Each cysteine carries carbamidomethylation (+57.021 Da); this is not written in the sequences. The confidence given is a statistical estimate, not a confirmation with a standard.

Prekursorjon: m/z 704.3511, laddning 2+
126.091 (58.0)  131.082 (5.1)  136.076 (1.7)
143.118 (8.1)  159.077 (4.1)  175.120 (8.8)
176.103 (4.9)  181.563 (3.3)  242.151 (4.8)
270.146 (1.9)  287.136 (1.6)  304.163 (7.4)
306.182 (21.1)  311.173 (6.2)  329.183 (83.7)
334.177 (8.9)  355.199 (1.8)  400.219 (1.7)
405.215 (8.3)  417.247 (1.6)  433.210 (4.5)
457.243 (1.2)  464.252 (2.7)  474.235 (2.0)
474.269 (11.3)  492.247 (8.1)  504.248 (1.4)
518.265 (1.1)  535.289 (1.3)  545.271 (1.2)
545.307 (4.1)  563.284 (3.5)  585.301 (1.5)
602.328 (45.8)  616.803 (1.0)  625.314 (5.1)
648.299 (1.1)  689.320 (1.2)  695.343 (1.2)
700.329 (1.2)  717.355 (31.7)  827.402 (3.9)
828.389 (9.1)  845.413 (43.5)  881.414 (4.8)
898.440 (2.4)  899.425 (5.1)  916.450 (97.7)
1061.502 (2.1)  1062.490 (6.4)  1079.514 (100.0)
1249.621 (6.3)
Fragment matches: y1 (175.120), y2 (304.163), y3 (417.247), y4 (474.269), y5 (545.307), y6 (602.328), y7 (717.355), y8 (845.413), y9 (916.450), y10 (1079.514), y11 (1249.621), y11(2+) (625.314), b2 (159.077), b3 (329.183), b4 (492.247), b5 (563.284), y2-17 (287.136), y3-17 (400.219), y4-17 (457.243), y6-17 (585.301), y7-17 (700.329), y8-18 (827.402), y8-17 (828.389), y9-18 (898.440), y9-17 (899.425), y10-18 (1061.502), y10-17 (1062.490), y11-17(2+) (616.803), b3-18 (311.173), b4-18 (474.235), b5-18 (545.271), a2 (131.082), a4 (464.252), a5 (535.289), p-18(2+) (695.343), int AK(ac) (242.151), int K(ac)Y-28 (306.182), int K(ac)Y (334.177), int AK(ac)Y (405.215), imm. K(ac)-17 (126.091), imm. Y (136.076), imm. K(ac) (143.118)
Rank 1: SAK(ac)YAQDGAGIER 99%
Elemental formula: C59H94N18O22 | Mass error: +6.1 ppm | Intensity explained: 96% | Protein match: Large ribosomal subunit protein uL3 (RPL3, P14126) | Residues: 134-146 | Observed mass: 1406.688 Da | Peptide ends: one end was not made by the enzyme

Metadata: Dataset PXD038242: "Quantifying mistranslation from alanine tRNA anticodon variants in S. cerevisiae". Sample origin: Saccharomyces cerevisiae. Experimental condition: material: cells; medium: medium lacking leucine and uracil. Digest: trypsin. Precursors were fragmented using HCD; instrument: Orbitrap Eclipse.